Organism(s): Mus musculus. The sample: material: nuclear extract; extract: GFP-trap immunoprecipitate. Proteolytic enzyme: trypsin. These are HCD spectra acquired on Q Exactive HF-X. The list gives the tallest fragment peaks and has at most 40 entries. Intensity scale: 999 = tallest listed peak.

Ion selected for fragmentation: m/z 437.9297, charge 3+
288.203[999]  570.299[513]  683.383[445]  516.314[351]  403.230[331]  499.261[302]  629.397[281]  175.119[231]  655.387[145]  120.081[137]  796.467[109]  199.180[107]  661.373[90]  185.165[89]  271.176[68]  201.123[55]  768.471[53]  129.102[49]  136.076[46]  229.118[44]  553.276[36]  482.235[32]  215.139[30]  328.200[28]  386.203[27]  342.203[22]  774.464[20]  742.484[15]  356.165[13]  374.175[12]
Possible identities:
#1 QRVDALLIDLR - almost certain, 99%
Modifications: none; Chemical formula: C57H102N18O17; Mass error: +0.2 ppm; Bonds covered: 7 of 10; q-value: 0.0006; Protein: Mediator of RNA polymerase II transcription subunit 6 (Med6, Q921D4); Species: Mus musculus; Stretches of unproven order: Q1-D4
Labelled peaks: 175.12 = y1 | 201.12 = ID-CO internal | 229.12 = ID internal | 271.18 = y2-NH3 | 288.20 = y2 | 342.20 = LID internal | 386.20 = y3-NH3 | 403.23 = y3 | 482.24 = b4-NH3 | 499.26 = b4 | 516.31 = y4 | 553.28 = b5-NH3 | 570.30 = b5 | 629.40 = y5 | 655.39 = a6 | 683.38 = b6 | 742.48 = y6 | 768.47 = a7 | 796.47 = b7